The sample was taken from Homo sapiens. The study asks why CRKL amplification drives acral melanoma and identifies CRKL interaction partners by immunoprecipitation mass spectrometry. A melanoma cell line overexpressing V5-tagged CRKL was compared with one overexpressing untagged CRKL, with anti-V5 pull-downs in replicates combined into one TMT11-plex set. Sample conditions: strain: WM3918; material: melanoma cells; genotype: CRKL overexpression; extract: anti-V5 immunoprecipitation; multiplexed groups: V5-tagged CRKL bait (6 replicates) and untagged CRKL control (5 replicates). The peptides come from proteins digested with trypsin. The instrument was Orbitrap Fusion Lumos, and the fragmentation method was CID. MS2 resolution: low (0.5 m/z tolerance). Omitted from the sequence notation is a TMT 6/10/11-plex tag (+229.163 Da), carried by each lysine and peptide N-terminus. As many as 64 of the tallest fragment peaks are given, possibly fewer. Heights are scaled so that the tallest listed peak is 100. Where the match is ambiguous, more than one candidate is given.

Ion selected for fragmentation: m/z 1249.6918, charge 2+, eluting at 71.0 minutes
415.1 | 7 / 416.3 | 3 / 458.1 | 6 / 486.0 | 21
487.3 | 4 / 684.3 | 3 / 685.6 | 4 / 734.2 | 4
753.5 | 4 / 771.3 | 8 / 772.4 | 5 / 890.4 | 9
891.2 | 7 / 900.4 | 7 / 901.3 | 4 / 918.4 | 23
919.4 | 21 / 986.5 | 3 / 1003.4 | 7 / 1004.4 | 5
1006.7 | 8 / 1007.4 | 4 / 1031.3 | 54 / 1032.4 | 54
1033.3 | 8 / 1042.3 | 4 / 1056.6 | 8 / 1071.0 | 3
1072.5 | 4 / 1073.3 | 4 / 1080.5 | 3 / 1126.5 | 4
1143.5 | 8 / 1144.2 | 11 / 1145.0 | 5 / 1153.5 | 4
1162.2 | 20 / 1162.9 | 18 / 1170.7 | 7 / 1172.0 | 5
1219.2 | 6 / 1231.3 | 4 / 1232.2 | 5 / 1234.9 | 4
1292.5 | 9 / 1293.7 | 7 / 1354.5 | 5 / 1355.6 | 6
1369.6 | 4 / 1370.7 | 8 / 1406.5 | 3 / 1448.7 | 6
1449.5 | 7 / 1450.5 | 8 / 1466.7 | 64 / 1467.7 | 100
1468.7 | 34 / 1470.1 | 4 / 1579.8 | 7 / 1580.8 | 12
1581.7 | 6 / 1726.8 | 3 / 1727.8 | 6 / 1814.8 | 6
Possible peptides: {"QGAPTSFLPPEASQLKPDR at M+1": "55%", "QGAPTSFLPPEASQ(+0.98)LKPDR": "30%"}
The 1 Da shift has two readings: isotope or deamidation.
Source protein: Heterogeneous nuclear ribonucleoprotein U-like protein 1 (HNRNPUL1, Q9BUJ2); Position in protein: 147-165; Neutral mass: 2497.369 Da (M+1 peak)
Annotated peaks, taking the likeliest candidate:
m/z 1072.5: y7
m/z 1143.5: y8
m/z 1369.6: y10
m/z 1466.7: y11
m/z 1579.8: y12
m/z 1726.8: y13
m/z 1006.7: y16²⁺
m/z 415.1: b2
m/z 486.0: b3
m/z 684.3: b5
m/z 771.3: b6
m/z 918.4: b7
m/z 1031.3: b8
m/z 1354.5: b11
m/z 1056.6: b16²⁺
m/z 1162.2: b18²⁺
m/z 1126.5: y8-NH3
m/z 1448.7: y11-H2O
m/z 900.4: b7-H2O
m/z 458.1: a3
m/z 890.4: a7
m/z 1003.4: a8
m/z 416.3: b2+i
m/z 772.4: b6+i